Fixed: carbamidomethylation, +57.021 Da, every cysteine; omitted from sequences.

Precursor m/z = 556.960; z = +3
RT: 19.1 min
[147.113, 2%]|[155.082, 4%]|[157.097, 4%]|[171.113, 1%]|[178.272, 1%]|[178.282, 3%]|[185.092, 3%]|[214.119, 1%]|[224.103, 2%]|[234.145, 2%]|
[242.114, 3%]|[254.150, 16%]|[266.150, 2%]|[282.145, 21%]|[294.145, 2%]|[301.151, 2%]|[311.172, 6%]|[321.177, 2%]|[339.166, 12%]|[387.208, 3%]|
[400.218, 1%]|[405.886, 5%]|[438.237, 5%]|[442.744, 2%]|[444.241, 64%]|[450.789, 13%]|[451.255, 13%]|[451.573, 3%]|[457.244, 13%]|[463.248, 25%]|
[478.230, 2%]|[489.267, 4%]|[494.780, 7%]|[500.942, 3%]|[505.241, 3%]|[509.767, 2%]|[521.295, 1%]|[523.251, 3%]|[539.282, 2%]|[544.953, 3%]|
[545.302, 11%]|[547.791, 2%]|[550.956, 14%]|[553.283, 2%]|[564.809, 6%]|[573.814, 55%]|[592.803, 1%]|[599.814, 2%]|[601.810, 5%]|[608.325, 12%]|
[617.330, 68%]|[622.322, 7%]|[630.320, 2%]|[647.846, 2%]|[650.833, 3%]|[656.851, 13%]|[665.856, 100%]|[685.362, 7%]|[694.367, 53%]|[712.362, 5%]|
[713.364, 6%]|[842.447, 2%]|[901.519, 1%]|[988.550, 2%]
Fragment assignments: {"147.11": "y(1)", "234.15": "y(2)", "321.18": "y(3)", "489.27": "y(5)", "901.52": "y(9)", "988.55": "y(10)", "494.78": "y(10)(2+)", "545.30": "y(11)(2+)", "573.81": "y(12)(2+)", "617.33": "y(13)(2+)", "665.86": "y(14)(2+)", "694.37": "y(15)(2+)", "463.25": "y(15)(3+)", "500.94": "y(16)(3+)", "282.15": "b(3)", "339.17": "b(4)", "523.25": "b(6)", "564.81": "y(12)-18(2+)", "608.33": "y(13)-18(2+)", "656.85": "y(14)-18(2+)", "685.36": "y(15)-18(2+)", "505.24": "b(6)-18", "254.15": "a(3)", "311.17": "a(4)", "550.96": "prec-18(3+)", "155.08": "int. GP", "157.10": "int. PS-28", "171.11": "int. GL", "185.09": "int. PS", "224.10": "int. GPS-18", "242.11": "int. GPS"}
Proposed sequence: (-17.03)-QGLGPSGTSGARKPASSK (firm, 99%)
PTMs: cyclisation to pyroglutamate on the N-terminus
Molecular formula: C69H117N23O25
Theoretical neutral mass: 1667.8591 Da
Protein's organism: Homo sapiens
Neutral mass: 1667.858 Da
Residues the ladder does not order: Q1-G2, G10-K13, P14-A15

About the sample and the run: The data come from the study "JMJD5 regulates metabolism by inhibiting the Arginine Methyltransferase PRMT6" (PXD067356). Species listed for the study: Homo sapiens and Mus musculus. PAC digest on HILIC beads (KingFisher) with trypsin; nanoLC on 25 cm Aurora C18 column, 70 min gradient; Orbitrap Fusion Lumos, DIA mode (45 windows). Recorded for this sample: genotype: JMJD5 catalytically dead mutant. Digested with trypsin. Mass spectrometer: Orbitrap Fusion Lumos. Fragmentation method: HCD.